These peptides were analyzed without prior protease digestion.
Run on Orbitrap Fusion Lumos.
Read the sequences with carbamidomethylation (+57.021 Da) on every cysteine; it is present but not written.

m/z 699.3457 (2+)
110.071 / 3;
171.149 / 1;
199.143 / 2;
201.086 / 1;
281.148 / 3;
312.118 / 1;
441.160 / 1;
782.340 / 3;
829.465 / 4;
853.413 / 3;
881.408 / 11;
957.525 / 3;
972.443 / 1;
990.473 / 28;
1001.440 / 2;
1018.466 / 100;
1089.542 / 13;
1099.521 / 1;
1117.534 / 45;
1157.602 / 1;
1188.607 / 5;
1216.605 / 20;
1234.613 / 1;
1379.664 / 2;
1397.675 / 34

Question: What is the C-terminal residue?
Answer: Tyrosine, symbol Y.

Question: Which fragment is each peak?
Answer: 110.07 is H immonium, 171.15 is internal VV-CO, 199.14 is internal VV, 201.09 is internal EA, 281.15 is y2, 312.12 is b3, 441.16 is b4, 782.34 is b7, 829.47 is y7, 853.41 is a8, 881.41 is b8, 957.53 is y8, 990.47 is a9, 1001.44 is b9-NH3, 1018.47 is b9, 1089.54 is a10, 1099.52 is b10-H2O, 1117.53 is b10, 1157.60 is y10, 1188.61 is a11, 1216.61 is b11, 1397.68 is p

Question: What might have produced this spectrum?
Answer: [-17.0265]-QEAEQGRVHVVY
Conf.: 99%